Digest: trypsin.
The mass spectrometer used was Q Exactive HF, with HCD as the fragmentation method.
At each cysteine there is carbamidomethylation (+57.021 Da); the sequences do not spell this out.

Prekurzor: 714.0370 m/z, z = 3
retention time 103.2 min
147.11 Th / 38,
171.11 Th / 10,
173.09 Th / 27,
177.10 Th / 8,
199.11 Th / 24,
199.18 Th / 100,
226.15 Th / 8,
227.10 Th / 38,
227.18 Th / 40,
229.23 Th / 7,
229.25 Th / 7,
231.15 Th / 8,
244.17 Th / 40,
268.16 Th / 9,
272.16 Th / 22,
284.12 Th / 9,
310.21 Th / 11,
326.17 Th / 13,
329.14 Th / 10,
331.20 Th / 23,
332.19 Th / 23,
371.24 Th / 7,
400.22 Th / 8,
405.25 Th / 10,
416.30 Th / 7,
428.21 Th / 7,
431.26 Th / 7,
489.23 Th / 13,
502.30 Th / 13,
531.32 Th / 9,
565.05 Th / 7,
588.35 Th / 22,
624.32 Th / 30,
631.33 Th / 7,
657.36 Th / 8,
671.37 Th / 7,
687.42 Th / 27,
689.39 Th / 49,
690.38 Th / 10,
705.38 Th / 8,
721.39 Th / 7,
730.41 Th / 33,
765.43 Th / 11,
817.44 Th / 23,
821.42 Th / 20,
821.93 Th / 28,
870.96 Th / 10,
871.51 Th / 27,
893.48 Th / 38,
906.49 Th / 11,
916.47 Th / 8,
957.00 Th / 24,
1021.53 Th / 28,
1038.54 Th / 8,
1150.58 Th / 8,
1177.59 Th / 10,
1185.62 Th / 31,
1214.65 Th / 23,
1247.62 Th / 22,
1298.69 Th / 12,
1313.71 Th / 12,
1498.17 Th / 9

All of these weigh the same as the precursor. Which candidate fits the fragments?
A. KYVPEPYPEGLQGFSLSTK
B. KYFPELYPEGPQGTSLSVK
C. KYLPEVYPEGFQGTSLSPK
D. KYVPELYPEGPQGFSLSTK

C fits best. Number of matched b and y ions: 1 for A, 2 for B, 14 for C and 7 for D.

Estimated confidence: 0.99
Interpreted peaks: 147.11 [y1]; 226.15 [y2-H2O]; 244.17 [y2]; 284.12 [internal PEG]; 326.17 [internal PEV]; 331.20 [y3]; 400.22 [y8-H2O^2+]; 405.25 [b3]; 489.23 [internal PEVY]; 502.30 [b4]; 531.32 [y5]; 624.32 [y12^2+]; 671.37 [y7-H2O]; 689.39 [y7]; 730.41 [b6]; 817.44 [y8]; 893.48 [b7]; 916.47 [y17-NH3^2+]; 1021.53 [y10]; 1150.58 [y11]; 1247.62 [y12]